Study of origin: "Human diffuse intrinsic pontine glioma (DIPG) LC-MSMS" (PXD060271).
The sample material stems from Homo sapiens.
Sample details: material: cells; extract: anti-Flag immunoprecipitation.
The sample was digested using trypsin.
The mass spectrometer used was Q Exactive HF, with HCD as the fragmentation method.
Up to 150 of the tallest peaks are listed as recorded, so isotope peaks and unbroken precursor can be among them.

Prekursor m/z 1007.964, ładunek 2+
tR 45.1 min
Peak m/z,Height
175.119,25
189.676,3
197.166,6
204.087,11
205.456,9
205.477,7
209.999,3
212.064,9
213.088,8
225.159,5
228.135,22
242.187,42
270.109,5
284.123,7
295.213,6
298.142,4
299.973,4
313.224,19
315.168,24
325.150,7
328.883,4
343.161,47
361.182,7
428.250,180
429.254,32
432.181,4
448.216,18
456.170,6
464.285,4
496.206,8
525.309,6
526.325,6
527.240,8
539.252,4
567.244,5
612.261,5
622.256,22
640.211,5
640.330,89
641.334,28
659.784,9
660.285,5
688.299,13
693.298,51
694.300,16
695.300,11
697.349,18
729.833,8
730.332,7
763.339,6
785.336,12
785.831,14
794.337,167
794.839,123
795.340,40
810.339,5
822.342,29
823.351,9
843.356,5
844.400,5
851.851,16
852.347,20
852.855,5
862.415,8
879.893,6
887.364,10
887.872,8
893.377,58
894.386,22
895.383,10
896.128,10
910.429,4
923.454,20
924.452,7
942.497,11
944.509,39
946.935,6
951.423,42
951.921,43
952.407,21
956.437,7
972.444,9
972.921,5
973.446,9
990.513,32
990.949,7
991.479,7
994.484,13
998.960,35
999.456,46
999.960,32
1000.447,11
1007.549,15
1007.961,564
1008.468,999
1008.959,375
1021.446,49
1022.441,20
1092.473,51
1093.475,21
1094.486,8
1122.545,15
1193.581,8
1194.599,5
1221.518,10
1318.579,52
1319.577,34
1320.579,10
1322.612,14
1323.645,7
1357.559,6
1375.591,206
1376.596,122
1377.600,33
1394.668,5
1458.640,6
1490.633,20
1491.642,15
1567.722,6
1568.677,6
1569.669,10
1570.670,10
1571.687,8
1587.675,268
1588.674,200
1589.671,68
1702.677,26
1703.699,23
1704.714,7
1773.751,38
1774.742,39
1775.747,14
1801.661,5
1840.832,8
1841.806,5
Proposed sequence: IKADPDGPEAQAEAC(pam)SGER
Match confidence: 90%
Mods: propionamide on C15
Matched intensity: 83%
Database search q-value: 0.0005
Protein match: H/ACA ribonucleoprotein complex subunit 2 (NHP2, Q9NX24)
Taxon: Homo sapiens
Neutral mass: 2013.913 Da
Labelled peaks: 1008.468 -> parent++ isotope, 1007.961 -> parent++, 1587.675 -> y15, 1375.591 -> y13, 1588.674 -> y15 isotope, 428.250 -> b4, 794.337 -> y15++, 794.839 -> y15++ isotope, 1376.596 -> y13 isotope, 640.330 -> b6, 1589.671 -> y15 2nd isotope, 893.377 -> y8, 1318.579 -> y12, 693.298 -> y6, 1092.473 -> y10, 1021.446 -> y9, 999.456 -> parent-NH3++, 951.921 -> y18++ isotope, 242.187 -> b2, 951.423 -> y18++, 795.340 -> y15++ 2nd isotope, 1774.742 -> y17 isotope, 1773.751 -> y17, 998.960 -> parent-H2O++, 1319.577 -> y12 isotope, 1377.600 -> y13 2nd isotope, 999.960 -> parent-NH3++ isotope, 429.254 -> b4 isotope, 822.342 -> y7, 641.334 -> b6 isotope, 1702.677 -> y16, 175.119 -> y1, 315.168 -> int KAD, 894.386 -> y8 isotope, 622.256 -> y5, 1093.475 -> y10 isotope, 1022.441 -> y9 isotope, 852.347 -> y16++ isotope, 923.454 -> b9, 1490.633 -> y14, 313.224 -> b3, 697.349 -> b7, 448.216 -> y4, 694.300 -> y6 isotope, 851.851 -> y16++, 1122.545 -> b11, 1491.642 -> y14 isotope, 1775.747 -> y17 2nd isotope, 785.831 -> y15-NH3++, 1322.612 -> b13, 688.299 -> y13++, 994.484 -> b10, 785.336 -> y15-H2O++, 695.300 -> y6 2nd isotope, 1320.579 -> y12 2nd isotope, 1221.518 -> y11, 895.383 -> y8 2nd isotope, 887.364 -> y17++, 1570.670 -> y15-H2O isotope, 1569.669 -> y15-H2O, 823.351 -> y7 isotope, 659.784 -> y12++, 1094.486 -> y10 2nd isotope, 496.206 -> int PDGPE, 213.088 -> int DP, 1193.581 -> b12, 887.872 -> y17++ isotope, 1571.687 -> y15-H2O 2nd isotope, 361.182 -> y3, 284.123 -> int ADP, 924.452 -> b9 isotope, 1567.722 -> b15, 295.213 -> b3-H2O, 525.309 -> b5, 225.159 -> b2-NH3, 567.244 -> int PDGPEA, 270.109 -> int PDG, 852.855 -> y16++ 2nd isotope, 660.285 -> y12++ isotope, 298.142 -> int PEA